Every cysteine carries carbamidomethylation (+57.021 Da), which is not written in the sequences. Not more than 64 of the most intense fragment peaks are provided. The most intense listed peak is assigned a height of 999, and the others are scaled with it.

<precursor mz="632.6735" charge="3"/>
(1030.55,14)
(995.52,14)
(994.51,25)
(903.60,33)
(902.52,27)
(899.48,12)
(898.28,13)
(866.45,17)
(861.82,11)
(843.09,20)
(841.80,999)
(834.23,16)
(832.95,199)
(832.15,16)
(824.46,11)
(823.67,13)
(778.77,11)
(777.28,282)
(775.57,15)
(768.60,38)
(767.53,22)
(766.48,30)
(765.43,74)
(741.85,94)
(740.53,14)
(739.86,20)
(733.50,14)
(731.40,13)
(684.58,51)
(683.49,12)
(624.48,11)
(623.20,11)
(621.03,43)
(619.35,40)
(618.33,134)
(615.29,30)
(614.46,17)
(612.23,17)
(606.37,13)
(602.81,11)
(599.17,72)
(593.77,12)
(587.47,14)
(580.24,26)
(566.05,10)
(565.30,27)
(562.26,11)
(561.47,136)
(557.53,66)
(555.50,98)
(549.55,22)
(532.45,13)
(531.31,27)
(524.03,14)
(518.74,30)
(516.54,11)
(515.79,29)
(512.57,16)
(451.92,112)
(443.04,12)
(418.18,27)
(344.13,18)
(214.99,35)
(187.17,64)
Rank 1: TLEANTHVKHFSLAATR
Confidence in the match: very high
Monoisotopic mass: 1895.0013 Da
Precursor mass error: -1.4 ppm
Explained intensity: 66%
Backbone bonds with an ion: 11 of 16
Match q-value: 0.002
Source protein: Tropomodulin-3 (Tmod3, Q9JHJ0)
Location: 222-238
Assigned peaks:
ion	m/z
y(15)++	841.80
y(14)++	777.28
y(15)+++	561.47
y(6)	618.33
y(8)++	451.92
y(13)++	741.85
y(7)	765.43
a(2)	187.17
y(12)++	684.58
y(6) M+1	619.35
b(2)	214.99
y(9)++	515.79
y(8)	902.52
y(10)++	565.30
y(4)	418.18
y(5)	531.31
b(9)	994.51
b(13)++	739.86
b(9) M+1	995.52

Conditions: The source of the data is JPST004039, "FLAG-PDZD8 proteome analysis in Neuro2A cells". Origin (species): Mus musculus. Anti-FLAG immunoprecipitation from whole-cell extracts, SDS-PAGE with silver staining, shotgun LC-MS/MS on an LTQ Orbitrap. The sample: strain: Neuro2A; material: cells; extract: anti-FLAG immunoprecipitate. Enzyme used for proteolysis: trypsin. Data were collected on LTQ Orbitrap. Low-resolution MS/MS; allow 0.5 m/z on fragment masses.